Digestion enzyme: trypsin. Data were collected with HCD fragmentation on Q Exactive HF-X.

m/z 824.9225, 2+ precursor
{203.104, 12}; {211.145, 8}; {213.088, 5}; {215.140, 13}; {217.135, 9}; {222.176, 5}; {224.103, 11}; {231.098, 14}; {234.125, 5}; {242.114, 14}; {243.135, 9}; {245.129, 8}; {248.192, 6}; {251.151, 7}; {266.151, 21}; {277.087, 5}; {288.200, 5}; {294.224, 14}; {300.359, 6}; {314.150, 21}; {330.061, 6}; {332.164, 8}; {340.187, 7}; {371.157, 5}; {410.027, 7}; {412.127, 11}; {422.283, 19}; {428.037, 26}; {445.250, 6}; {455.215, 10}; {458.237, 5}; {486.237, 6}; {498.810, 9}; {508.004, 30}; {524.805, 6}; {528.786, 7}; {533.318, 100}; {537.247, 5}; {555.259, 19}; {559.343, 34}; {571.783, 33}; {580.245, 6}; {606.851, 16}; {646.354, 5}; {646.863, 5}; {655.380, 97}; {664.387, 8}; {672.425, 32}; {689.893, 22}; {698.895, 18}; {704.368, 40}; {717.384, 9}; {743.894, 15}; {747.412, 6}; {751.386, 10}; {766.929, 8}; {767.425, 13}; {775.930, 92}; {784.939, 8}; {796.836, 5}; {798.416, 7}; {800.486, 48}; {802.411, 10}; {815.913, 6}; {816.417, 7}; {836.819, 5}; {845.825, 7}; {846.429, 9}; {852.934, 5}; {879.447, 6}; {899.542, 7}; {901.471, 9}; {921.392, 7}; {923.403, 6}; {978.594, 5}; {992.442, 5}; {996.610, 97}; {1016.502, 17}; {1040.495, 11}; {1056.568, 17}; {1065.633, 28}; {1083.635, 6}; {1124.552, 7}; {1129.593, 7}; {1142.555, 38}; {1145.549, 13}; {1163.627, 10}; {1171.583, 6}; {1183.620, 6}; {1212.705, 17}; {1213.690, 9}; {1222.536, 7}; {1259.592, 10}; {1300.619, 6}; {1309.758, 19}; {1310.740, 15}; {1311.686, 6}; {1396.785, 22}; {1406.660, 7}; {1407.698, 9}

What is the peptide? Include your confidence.
GPSPFS[Phospho]PVQLHQLR[Label:13C(6)] (99%)

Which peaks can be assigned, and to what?
int. PF-CO = 217.135; b3-H2O = 224.103; b3 = 242.114; int. PF = 245.129; int. LH = 251.151; y2 = 294.224; int. SPF-H2O = 314.150; int. SPF = 332.164; int. PFS[Phospho] = 412.127; y3 = 422.283; b5 = 486.237; y8++ = 498.810; y9-H3PO4++ = 533.318; b6-H3PO4 = 555.259; y4 = 559.343; y10-H3PO4++ = 606.851; y11-H3PO4++ = 655.380; y5 = 672.425; y12-H3PO4++ = 698.895; y11++ = 704.368; b8-H3PO4 = 751.386; parent-H3PO4++ = 775.930; y6 = 800.486; parent-H2O++ = 815.913; parent-NH3++ = 816.417; b9-H3PO4 = 879.447; y8 = 996.610; y9-H3PO4 = 1065.633; b11-H3PO4 = 1129.593; y10-H3PO4 = 1212.705; y11-H3PO4 = 1309.758; y12-H3PO4 = 1396.785

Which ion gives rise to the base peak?
The m/z 533.318 peak is y9-H3PO4++, meaning the last 9 residues (SPVQLHQLR), charge 2+ after loss of phosphoric acid.

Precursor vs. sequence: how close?
The m/z calculates to 824.9188, so the error is +4.5 ppm.